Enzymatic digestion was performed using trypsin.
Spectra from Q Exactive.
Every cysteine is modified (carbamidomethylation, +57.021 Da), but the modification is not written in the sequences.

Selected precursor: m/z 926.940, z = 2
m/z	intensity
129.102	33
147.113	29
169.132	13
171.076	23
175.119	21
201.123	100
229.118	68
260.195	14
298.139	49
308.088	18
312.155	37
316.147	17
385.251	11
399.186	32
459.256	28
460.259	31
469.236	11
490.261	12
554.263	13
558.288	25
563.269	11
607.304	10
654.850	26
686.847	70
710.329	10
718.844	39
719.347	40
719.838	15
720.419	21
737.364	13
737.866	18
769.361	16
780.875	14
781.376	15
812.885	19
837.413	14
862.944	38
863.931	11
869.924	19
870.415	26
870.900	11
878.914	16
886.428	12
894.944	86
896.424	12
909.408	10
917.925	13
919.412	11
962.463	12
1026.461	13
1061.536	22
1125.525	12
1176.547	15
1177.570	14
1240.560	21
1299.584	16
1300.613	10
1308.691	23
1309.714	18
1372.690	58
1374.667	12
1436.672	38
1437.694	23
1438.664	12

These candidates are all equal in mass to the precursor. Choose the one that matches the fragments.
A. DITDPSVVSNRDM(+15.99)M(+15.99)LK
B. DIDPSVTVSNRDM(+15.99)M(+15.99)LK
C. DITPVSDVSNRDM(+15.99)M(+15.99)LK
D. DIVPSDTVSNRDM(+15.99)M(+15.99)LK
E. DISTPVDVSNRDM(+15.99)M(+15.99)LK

E, DISTPVDVSNRDM(+15.99)M(+15.99)LK.

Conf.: confident, 99%
Identified fragments: y1 = 147.113, y2 = 260.195, y4 = 554.263, y8 = 1026.461, y9 = 1125.525, y9^2 = 563.269, y10 = 1240.560, y12 = 1436.672, y12^2 = 718.844, y13^2 = 769.361, y14^2 = 812.885, b2 = 229.118, b3 = 316.147, b12 = 1299.584, y1-H2O = 129.102, y4-CH4SO = 490.261, y8-CH4SO = 962.463, y9-CH4SO = 1061.536, y12-CH4SO^2 = 686.847, y13-CH4SO^2 = 737.364, b3-H2O = 298.139, b4-H2O = 399.186, b7-H2O = 710.329, b9-H2O = 896.424, a2 = 201.123, parent-H2O^2 = 917.925, internal-PVD = 312.155, y12^2 M+1 = 719.347, y13-CH4SO^2 M+1 = 737.866